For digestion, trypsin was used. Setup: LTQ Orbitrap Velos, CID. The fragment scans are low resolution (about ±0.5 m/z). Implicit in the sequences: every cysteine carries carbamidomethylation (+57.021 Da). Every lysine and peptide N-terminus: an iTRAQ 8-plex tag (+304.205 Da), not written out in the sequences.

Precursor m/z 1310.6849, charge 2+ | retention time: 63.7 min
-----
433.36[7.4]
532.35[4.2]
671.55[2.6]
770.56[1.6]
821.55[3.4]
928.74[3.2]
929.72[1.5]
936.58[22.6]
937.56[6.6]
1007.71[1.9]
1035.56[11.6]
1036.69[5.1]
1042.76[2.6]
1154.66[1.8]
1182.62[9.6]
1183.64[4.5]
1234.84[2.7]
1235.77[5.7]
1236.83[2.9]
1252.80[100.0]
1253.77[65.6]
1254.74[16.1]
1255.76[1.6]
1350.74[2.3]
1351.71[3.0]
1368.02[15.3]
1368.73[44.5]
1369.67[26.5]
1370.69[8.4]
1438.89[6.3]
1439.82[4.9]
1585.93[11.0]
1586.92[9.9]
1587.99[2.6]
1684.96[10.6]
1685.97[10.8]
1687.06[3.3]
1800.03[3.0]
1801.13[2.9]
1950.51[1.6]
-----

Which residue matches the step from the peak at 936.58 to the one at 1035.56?
The spacing of 98.98 matches valine (V), whose residue mass is 99.07.

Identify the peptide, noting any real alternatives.
QVCEDVFADPLNSAVQLAALR
Confidence: 0.99

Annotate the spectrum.
1252.80 -> y12, 1368.73 -> b9, 1369.67 -> b9 iso1, 936.58 -> b5, 1368.02 -> y13, 1035.56 -> b6, 1585.93 -> y15, 1685.97 -> y16 iso1, 1684.96 -> y16, 1586.92 -> y15 iso1, 1182.62 -> b7, 433.36 -> b1, 937.56 -> b5 iso1, 1438.89 -> y14, 1036.69 -> b6 iso1, 1439.82 -> y14 iso1, 1183.64 -> b7 iso1, 532.35 -> b2, 821.55 -> b4, 928.74 -> y9, 1351.71 -> b9-NH3, 1800.03 -> y17, 1801.13 -> y17 iso1, 1234.84 -> y12-H2O, 671.55 -> y6, 1042.76 -> y10, 1350.74 -> b9-H2O, 1154.66 -> a7, 770.56 -> y7, 929.72 -> y9 iso1